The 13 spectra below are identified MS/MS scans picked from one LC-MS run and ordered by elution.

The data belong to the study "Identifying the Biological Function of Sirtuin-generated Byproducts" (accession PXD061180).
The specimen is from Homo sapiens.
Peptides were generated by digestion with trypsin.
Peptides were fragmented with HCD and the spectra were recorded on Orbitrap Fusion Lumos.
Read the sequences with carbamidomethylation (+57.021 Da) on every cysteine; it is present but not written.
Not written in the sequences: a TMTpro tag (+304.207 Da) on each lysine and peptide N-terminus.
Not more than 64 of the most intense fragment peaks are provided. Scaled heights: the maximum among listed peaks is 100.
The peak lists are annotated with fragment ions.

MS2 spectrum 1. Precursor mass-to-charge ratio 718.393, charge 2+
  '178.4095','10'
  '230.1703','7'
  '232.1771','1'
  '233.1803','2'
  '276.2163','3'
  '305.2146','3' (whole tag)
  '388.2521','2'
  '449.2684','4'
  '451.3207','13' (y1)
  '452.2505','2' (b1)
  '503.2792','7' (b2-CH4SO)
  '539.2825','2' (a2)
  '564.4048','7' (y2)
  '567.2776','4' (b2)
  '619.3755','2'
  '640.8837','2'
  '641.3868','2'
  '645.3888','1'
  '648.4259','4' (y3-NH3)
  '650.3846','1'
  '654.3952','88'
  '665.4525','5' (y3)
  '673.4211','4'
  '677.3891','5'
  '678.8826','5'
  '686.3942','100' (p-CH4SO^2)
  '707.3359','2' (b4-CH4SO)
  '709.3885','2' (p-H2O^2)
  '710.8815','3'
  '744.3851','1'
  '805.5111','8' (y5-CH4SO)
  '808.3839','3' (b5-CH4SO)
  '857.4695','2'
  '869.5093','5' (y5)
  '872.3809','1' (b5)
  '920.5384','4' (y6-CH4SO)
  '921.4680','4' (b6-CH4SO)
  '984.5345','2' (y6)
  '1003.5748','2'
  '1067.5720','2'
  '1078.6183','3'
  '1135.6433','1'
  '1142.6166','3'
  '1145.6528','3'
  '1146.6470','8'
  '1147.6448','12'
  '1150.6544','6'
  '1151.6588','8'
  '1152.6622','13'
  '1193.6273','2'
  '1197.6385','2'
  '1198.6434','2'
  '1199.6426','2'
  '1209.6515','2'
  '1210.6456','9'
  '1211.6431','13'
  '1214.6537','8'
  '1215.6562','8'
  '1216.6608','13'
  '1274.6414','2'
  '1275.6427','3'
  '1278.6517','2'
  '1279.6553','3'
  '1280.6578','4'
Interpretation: M(+15.99)DGM(+15.99)TIK
Assignment confidence: 0.90
Runners-up: none found
Calculated monoisotopic mass: 1434.7708 Da
Explained intensity: 39%

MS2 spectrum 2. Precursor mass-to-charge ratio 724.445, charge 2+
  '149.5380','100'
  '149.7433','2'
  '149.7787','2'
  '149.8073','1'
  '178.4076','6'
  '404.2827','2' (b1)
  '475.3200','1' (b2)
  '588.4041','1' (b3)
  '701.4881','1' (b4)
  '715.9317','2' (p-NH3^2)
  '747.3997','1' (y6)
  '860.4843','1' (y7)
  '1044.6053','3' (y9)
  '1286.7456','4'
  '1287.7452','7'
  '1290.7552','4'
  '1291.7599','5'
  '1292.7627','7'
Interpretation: VAIIHQHLGR
Assignment confidence: 0.90
Runners-up: none found
Calculated monoisotopic mass: 1446.8744 Da
Explained intensity: 9%

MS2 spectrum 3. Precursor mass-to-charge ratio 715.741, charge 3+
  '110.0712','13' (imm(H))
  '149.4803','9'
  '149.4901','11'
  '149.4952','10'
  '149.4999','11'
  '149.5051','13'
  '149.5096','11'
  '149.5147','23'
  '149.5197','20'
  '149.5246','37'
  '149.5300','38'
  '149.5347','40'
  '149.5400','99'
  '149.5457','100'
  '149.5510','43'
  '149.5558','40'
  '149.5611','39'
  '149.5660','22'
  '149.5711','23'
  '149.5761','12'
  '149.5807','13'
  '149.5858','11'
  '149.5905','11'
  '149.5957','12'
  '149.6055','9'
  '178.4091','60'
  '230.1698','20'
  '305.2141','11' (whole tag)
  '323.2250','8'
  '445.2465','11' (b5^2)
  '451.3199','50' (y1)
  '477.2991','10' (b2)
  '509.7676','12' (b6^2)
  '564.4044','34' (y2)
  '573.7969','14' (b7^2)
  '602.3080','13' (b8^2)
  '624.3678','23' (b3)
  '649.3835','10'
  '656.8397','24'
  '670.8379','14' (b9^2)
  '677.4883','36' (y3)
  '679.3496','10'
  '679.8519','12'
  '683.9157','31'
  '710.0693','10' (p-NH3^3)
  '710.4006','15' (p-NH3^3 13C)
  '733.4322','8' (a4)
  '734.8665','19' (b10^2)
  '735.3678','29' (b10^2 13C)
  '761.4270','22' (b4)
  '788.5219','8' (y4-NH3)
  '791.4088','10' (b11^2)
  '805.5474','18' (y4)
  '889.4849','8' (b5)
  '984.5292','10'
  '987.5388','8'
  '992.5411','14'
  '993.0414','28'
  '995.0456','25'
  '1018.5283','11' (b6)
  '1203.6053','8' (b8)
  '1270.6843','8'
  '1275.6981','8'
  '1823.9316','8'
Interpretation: TAFHQEQGHQLLK
Assignment confidence: 0.99
Runners-up: none found
Calculated monoisotopic mass: 2144.1988 Da
Explained intensity: 30%

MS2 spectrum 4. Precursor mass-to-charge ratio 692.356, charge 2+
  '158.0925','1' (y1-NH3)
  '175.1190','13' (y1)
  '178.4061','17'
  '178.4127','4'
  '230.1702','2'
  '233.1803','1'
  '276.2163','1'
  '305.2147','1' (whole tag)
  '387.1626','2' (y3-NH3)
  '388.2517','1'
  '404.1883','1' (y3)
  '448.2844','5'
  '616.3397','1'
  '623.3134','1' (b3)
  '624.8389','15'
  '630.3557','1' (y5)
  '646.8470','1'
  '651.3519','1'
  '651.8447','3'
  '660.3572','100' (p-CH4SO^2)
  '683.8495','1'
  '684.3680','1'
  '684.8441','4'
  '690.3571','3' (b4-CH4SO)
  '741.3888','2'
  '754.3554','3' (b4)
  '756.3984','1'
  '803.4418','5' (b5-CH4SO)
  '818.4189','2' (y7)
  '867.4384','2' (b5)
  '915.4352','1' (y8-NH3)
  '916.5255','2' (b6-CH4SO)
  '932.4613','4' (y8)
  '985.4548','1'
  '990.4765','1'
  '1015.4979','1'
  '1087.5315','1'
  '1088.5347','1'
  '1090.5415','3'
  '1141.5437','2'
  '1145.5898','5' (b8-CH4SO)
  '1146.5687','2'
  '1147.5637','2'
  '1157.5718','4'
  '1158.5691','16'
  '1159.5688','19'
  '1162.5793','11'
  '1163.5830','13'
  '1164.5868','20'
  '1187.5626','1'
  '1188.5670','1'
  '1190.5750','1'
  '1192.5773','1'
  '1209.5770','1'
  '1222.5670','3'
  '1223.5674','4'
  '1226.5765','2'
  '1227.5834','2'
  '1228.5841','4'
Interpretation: M(+15.99)NGMLLNDR
Assignment confidence: 0.90
Runners-up: none found
Calculated monoisotopic mass: 1382.6971 Da
Explained intensity: 45%

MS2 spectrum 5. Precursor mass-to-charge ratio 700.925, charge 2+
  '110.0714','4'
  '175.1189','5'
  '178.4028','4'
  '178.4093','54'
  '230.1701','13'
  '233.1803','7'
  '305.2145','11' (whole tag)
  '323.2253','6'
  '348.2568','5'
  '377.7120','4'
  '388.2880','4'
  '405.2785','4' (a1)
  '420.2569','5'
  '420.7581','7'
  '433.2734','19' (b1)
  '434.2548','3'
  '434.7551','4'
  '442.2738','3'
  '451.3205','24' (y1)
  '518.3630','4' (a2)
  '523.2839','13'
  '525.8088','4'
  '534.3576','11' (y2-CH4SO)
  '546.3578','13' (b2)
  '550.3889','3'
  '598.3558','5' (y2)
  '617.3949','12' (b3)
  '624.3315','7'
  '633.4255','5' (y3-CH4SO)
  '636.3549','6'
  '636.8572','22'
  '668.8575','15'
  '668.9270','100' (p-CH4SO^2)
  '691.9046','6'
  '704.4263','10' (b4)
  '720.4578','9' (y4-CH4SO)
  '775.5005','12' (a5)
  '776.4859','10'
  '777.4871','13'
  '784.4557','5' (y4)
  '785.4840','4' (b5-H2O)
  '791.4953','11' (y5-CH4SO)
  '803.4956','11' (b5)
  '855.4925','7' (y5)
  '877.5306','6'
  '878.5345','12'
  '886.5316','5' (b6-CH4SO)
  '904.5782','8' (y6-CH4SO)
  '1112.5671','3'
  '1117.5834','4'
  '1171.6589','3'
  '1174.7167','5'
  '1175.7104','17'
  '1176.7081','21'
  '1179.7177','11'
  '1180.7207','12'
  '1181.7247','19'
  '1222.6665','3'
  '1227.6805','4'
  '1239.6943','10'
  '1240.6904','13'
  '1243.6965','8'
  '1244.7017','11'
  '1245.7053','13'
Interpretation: QIASVM(+15.99)K
Assignment confidence: 0.99
Runners-up: none found
Calculated monoisotopic mass: 1399.8354 Da
Explained intensity: 42%

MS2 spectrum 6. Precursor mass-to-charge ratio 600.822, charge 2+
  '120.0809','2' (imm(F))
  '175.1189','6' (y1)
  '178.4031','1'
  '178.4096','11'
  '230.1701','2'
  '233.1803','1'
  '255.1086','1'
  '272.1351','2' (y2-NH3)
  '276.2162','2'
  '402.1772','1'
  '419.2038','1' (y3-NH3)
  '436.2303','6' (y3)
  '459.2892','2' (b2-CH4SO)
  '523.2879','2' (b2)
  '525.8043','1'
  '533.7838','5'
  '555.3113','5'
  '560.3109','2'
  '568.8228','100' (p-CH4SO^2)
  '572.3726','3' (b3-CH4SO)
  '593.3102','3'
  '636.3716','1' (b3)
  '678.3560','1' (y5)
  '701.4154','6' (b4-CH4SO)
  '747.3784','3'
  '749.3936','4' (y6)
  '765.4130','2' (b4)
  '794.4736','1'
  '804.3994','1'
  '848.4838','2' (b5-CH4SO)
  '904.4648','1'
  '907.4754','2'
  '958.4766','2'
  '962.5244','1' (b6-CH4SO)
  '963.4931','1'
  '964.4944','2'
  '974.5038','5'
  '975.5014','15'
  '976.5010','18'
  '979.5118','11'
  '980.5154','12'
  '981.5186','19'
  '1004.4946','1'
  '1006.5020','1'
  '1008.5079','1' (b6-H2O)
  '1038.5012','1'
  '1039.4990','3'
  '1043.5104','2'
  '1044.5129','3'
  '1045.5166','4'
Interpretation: M(+15.99)ALEFNR
Assignment confidence: 0.90
Runners-up: none found
Calculated monoisotopic mass: 1199.6293 Da
Explained intensity: 50%

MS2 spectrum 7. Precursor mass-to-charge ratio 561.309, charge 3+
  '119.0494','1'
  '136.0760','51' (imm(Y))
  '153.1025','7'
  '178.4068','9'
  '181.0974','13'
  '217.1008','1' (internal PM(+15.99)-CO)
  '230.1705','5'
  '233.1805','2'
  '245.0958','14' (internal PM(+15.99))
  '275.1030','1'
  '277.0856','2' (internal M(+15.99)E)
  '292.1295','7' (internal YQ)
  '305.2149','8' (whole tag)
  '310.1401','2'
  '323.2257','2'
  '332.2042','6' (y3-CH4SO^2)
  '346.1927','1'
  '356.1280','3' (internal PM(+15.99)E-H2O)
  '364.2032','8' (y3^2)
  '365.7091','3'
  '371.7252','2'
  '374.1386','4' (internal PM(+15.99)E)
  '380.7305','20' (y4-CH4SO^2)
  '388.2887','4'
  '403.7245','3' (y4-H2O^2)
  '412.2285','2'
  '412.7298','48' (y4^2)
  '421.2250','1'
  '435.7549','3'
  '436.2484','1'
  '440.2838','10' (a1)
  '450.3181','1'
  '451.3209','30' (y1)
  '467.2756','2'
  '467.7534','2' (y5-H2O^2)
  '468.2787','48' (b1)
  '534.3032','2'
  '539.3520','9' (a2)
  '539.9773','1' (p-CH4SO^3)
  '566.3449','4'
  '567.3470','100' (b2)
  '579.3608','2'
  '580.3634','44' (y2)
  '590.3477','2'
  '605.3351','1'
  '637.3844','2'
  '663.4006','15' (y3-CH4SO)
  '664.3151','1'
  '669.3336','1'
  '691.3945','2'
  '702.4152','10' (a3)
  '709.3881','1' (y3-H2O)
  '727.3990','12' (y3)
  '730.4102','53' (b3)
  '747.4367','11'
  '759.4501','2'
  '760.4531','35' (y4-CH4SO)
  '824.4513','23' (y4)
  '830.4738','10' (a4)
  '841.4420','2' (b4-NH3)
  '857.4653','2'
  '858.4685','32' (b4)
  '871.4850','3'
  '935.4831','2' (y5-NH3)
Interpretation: YVYQPM(+15.99)EK
Assignment confidence: 0.99
Runners-up: none found
Calculated monoisotopic mass: 1680.9042 Da
Explained intensity: 86%

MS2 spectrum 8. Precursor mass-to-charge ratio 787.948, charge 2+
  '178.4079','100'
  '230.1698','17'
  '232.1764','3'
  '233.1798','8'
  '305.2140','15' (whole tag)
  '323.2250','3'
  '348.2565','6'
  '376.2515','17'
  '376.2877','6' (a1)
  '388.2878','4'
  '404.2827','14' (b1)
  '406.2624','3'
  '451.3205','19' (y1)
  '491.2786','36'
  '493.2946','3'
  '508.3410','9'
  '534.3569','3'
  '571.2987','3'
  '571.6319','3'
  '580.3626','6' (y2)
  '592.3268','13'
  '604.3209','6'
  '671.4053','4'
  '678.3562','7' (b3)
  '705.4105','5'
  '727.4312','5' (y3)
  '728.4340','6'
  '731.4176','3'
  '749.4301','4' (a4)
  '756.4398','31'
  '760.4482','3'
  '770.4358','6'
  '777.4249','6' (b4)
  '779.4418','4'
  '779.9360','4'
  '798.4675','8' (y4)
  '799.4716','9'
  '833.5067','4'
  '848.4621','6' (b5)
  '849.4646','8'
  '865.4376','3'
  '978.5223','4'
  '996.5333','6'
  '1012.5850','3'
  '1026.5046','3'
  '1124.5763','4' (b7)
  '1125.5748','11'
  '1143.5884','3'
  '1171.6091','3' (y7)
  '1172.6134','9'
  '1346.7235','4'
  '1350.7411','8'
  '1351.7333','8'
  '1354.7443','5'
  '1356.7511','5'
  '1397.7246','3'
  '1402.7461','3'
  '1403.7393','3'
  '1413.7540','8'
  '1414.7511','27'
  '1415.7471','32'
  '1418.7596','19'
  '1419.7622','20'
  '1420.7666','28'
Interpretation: VCNVAFEK
Assignment confidence: 0.90
Runners-up: none found
Calculated monoisotopic mass: 1573.8783 Da
Explained intensity: 16%

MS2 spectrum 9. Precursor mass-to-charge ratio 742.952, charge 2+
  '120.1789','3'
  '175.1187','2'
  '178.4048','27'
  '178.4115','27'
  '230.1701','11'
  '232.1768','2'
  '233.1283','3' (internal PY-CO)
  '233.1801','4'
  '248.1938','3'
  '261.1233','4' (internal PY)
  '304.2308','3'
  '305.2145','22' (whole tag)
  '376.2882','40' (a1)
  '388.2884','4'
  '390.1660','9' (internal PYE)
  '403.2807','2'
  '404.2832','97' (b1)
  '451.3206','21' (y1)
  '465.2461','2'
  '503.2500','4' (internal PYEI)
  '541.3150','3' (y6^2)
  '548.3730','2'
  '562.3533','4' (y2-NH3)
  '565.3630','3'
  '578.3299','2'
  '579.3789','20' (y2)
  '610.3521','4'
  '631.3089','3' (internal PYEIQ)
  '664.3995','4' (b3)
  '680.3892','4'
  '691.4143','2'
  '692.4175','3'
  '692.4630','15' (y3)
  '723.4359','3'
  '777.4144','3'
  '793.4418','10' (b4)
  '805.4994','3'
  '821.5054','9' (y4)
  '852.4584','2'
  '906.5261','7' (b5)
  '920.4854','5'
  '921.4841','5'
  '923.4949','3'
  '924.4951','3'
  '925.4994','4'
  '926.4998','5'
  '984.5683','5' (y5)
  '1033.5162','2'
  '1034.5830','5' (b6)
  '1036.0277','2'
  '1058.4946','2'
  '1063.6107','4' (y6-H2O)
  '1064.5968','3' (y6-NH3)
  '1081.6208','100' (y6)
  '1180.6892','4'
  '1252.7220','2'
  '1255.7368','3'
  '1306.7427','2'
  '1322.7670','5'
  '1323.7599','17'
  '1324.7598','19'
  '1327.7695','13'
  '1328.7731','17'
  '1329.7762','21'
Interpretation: VPYEIQK
Assignment confidence: 0.99
Runners-up: none found
Calculated monoisotopic mass: 1483.8896 Da
Explained intensity: 61%

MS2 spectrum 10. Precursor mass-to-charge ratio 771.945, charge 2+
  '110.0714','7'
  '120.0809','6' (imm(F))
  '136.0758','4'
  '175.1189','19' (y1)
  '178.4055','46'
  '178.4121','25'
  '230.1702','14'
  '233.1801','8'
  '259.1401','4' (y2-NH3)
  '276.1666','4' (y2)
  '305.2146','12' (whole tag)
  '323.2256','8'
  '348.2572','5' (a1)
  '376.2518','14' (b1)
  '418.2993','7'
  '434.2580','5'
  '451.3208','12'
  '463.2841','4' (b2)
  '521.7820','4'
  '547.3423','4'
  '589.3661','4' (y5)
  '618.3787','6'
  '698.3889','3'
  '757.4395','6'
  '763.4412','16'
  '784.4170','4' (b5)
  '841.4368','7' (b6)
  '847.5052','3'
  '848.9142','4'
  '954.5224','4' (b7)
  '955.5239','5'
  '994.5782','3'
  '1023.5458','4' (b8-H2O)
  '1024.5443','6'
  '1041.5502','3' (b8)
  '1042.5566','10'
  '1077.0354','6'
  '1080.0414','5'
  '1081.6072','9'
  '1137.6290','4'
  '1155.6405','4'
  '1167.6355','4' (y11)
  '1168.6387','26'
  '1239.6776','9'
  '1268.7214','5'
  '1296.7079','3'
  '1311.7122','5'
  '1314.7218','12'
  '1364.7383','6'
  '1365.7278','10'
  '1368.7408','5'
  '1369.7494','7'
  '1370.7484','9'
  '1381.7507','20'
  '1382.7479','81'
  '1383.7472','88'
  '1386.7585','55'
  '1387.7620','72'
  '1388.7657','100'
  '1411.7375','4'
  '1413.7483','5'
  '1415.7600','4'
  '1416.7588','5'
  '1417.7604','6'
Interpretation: ASSFSGISILTR
Assignment confidence: 0.90
Runners-up: none found
Calculated monoisotopic mass: 1541.8738 Da
Explained intensity: 11%

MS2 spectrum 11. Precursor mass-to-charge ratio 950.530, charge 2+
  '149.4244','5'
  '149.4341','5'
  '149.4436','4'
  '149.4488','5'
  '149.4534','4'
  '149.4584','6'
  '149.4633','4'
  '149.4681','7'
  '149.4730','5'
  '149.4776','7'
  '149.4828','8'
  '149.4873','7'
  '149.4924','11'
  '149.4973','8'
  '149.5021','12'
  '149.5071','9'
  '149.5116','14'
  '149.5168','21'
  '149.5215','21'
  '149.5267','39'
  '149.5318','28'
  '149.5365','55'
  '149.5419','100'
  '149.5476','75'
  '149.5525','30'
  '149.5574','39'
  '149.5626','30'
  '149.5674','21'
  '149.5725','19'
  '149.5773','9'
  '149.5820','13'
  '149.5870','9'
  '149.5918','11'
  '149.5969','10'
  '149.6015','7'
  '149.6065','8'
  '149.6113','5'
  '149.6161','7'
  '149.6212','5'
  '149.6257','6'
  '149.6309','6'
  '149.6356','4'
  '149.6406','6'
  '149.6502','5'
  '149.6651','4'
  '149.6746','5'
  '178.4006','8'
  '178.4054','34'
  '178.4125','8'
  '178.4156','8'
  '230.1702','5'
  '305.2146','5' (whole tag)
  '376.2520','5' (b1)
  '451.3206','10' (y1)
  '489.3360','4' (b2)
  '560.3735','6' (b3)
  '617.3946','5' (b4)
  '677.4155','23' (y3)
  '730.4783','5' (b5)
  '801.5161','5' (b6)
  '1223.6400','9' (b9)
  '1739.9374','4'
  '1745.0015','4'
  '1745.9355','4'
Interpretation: ALAGLAFCDPEK
Assignment confidence: 0.90
Runners-up: none found
Calculated monoisotopic mass: 1899.0421 Da
Explained intensity: 9%

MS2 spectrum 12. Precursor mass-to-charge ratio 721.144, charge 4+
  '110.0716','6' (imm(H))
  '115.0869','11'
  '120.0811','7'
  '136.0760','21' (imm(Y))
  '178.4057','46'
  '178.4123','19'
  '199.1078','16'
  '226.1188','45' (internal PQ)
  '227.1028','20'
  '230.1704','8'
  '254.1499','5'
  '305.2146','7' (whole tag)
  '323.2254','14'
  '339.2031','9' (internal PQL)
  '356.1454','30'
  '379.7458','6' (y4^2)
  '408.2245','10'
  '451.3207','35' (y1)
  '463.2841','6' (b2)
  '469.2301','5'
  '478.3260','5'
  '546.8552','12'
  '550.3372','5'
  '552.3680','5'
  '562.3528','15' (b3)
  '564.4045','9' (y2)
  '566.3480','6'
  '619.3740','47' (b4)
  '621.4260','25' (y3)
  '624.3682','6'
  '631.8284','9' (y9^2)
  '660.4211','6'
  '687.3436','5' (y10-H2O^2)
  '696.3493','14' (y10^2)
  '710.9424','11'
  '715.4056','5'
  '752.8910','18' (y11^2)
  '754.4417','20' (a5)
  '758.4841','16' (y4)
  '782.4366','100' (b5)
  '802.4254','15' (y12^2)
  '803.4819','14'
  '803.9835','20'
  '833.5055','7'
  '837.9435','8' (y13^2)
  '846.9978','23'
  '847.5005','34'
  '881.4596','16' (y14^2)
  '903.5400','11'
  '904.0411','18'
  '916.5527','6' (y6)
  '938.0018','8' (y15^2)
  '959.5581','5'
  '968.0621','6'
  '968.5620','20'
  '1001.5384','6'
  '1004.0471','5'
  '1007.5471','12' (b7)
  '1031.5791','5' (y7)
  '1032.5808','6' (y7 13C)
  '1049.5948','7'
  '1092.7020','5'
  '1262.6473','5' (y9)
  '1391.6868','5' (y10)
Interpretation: TGVGYPQLSAVIECADSAHGLK
Assignment confidence: 0.90
Runners-up: none found
Calculated monoisotopic mass: 2880.5301 Da
Explained intensity: 54%

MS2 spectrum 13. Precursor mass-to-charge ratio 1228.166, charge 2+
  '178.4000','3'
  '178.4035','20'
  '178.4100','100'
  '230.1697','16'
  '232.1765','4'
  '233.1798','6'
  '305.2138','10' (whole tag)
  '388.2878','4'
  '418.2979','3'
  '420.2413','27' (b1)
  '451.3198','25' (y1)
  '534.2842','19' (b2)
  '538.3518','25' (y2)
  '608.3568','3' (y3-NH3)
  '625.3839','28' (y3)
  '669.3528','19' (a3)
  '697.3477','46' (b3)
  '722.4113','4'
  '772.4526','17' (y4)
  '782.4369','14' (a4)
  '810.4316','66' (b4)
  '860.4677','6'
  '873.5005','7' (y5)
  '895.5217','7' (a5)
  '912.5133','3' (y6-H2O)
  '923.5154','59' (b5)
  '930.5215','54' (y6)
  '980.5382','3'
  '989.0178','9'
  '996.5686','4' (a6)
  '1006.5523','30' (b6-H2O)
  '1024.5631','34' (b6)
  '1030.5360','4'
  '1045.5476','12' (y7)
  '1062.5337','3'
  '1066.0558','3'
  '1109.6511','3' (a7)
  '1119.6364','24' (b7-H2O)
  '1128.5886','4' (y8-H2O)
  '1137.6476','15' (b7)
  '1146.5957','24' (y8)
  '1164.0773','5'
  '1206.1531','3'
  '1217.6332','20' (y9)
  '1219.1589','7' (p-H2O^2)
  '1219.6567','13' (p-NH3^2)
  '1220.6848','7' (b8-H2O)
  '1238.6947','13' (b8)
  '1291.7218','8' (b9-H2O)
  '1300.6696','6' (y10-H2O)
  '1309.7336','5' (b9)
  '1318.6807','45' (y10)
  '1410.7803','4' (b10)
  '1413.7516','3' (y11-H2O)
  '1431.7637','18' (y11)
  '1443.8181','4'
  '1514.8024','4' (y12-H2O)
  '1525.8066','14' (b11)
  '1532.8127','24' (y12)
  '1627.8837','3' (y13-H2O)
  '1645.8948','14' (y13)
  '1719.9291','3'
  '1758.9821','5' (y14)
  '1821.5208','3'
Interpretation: DNYLLTITATDGTFSSK
Assignment confidence: 0.99
Runners-up: none found
Calculated monoisotopic mass: 2454.3139 Da
Explained intensity: 79%